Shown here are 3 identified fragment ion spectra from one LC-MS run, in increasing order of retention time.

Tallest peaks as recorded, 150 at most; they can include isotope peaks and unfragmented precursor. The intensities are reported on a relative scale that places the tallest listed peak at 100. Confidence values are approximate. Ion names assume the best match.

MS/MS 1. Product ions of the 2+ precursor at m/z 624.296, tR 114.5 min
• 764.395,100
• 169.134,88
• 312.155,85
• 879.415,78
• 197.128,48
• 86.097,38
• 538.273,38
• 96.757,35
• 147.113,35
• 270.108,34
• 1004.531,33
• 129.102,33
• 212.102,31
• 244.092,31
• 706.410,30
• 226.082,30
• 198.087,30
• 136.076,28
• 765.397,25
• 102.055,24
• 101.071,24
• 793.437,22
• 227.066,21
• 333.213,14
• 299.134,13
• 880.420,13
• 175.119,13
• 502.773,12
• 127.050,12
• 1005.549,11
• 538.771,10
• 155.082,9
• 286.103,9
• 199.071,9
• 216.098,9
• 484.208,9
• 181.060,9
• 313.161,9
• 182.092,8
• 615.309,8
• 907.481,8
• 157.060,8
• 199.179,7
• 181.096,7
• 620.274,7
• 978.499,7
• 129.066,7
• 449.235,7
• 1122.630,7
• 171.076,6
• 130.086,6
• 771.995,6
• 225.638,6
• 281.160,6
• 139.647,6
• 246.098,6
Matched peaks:
* 129.10 = y1-H2O
* 130.09 = y1-NH3
* 147.11 = y1
* 270.11 = b3
* 312.16 = internal-DPV
* 313.16 = internal-DPV iso1
* 449.24 = y5
* 484.21 = b5
* 538.27 = y11^2
* 538.77 = y11^2 iso1
* 764.40 = y8
* 765.40 = y8 iso1
* 879.42 = y9
* 880.42 = y9 iso1
* 978.50 = y10
Peptide call: GDPVDPAFASSGK
How sure: 99%
Explained intensity: 40%
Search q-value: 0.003
Observed mass: 1246.577 Da

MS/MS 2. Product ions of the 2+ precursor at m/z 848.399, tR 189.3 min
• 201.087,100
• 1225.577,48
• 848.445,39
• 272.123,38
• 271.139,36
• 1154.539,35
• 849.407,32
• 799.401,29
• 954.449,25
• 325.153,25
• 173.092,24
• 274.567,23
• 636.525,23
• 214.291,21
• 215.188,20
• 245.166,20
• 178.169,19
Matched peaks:
* 173.09 = a2
* 201.09 = b2
* 271.14 = internal-AQA
* 272.12 = b3
* 1154.54 = y9
* 1225.58 = y10
Peptide call: AEAQAAAEC[+57.0215]YEEIIK
How sure: 90%
Explained intensity: 51%
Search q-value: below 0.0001
Observed mass: 1694.783 Da

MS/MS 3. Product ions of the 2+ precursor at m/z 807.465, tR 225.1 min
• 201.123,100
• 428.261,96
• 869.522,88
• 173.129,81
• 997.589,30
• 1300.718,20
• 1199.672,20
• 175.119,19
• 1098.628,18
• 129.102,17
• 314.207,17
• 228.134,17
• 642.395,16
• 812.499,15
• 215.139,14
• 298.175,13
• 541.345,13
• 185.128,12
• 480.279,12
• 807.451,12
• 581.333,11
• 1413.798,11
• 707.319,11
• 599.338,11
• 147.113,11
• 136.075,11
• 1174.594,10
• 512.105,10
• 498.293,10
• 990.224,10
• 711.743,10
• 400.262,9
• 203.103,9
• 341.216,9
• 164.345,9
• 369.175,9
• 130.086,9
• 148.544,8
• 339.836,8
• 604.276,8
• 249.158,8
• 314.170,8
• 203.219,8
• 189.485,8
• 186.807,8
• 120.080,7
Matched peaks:
* 173.13 = a2
* 175.12 = y1
* 201.12 = b2
* 203.10 = internal-TT
* 215.14 = internal-IT
* 228.13 = internal-GGL
* 314.21 = b3
* 428.26 = y4
* 498.29 = b5-H2O
* 541.35 = y5
* 599.34 = b6-H2O
* 642.40 = y6
* 812.50 = y8
* 869.52 = y9
* 997.59 = y10
* 1098.63 = y11
* 1199.67 = y12
* 1300.72 = y13
* 1413.80 = y14
Peptide call: TVITTTQGGLTLPGVR
How sure: 99%
Explained intensity: 69%
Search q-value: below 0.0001
Observed mass: 1612.915 Da

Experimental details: Organism: Trichoplax sp. H2. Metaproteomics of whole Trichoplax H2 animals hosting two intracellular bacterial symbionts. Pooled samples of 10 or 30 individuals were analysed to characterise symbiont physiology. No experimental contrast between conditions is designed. Conditions of this sample: material: whole animals. Cleaved with trypsin. The fragmentation method was HCD, and the measurements were made on Q Exactive.